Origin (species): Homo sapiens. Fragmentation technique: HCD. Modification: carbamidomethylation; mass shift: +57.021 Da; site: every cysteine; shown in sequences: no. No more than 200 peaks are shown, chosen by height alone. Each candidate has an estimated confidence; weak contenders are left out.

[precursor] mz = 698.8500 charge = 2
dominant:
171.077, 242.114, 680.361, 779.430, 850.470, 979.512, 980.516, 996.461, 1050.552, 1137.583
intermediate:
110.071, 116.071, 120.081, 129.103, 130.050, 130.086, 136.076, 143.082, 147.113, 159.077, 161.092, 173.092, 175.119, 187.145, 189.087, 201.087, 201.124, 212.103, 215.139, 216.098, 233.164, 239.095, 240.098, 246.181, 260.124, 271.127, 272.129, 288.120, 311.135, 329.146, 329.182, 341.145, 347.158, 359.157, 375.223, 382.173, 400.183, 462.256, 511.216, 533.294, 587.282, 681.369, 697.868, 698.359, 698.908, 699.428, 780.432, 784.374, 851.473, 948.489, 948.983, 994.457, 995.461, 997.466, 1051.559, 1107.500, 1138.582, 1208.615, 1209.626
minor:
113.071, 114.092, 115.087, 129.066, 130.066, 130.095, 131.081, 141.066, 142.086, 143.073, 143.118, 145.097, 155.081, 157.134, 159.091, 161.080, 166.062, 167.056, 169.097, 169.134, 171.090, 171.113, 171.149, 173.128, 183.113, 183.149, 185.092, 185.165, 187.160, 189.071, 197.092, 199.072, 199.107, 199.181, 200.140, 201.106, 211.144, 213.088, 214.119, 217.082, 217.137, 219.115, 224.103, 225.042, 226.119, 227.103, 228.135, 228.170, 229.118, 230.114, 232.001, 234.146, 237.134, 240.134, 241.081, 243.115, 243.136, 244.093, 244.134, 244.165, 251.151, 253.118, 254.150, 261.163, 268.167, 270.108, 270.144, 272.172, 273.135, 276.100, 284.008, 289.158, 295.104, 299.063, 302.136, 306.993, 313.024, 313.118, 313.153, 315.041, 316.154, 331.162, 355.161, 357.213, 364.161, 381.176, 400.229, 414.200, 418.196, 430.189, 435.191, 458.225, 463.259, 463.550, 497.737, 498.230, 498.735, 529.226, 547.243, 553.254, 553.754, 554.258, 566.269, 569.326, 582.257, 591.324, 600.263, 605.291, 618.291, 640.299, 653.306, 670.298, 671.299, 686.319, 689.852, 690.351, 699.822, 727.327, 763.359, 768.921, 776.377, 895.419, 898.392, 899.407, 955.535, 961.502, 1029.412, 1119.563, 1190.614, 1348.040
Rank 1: STASAEAVFASEVK (0.99)
PTMs: none | Calculated mass: 1395.6882 Da | Mass error: -2.0 ppm | Backbone bonds with an ion: 12 of 13 | Precursor neutral mass: 1395.685 Da
Fragment matches: 147.113 y1 | 246.181 y2 | 375.223 y3 | 462.256 y4 | 533.294 y5 | 680.361 y6 | 779.430 y7 | 850.470 y8 | 979.512 y9 | 1050.552 y10 | 1137.583 y11 | 1208.615 y12 | 189.087 b2 | 260.124 b3 | 347.158 b4 | 418.196 b5 | 547.243 b6 | 129.103 y1-18 | 130.086 y1-17 | 228.170 y2-18 | 357.213 y3-18 | 961.502 y9-18 | 1119.563 y11-18 | 1190.614 y12-18 | 171.077 b2-18 | 242.114 b3-18 | 329.146 b4-18 | 400.183 b5-18 | 529.226 b6-18 | 600.263 b7-18 | 161.092 a2 | 689.852 parent-18(2+) | 131.081 AS-28 internal | 141.066 AS-18 internal | 143.118 AV-28 internal | 145.097 TA-28 internal | 155.081 TA-18 internal | 159.077 AS internal | 171.113 AV internal | 173.092 TA internal | 199.072 SE-18 internal | 201.087 AE internal | 201.124 EV-28 internal | 212.103 ASA-18 internal | 217.082 SE internal | 219.115 FA internal | 229.118 EV internal | 230.114 ASA internal | 270.108 SAE-18 internal | 288.120 SAE internal | 316.154 SEV internal | 331.162 TASA internal | 359.157 ASAE internal | 435.191 FASE internal | 120.081 imm F | 243.115 b3-18 M+1 | 463.259 y4 M+1 | 681.369 y6 M+1 | 690.351 parent-18(2+) M+1 | 780.432 y7 M+1 | 851.473 y8 M+1 | 980.516 y9 M+1 | 1051.559 y10 M+1 | 1138.582 y11 M+1 | 1209.626 y12 M+1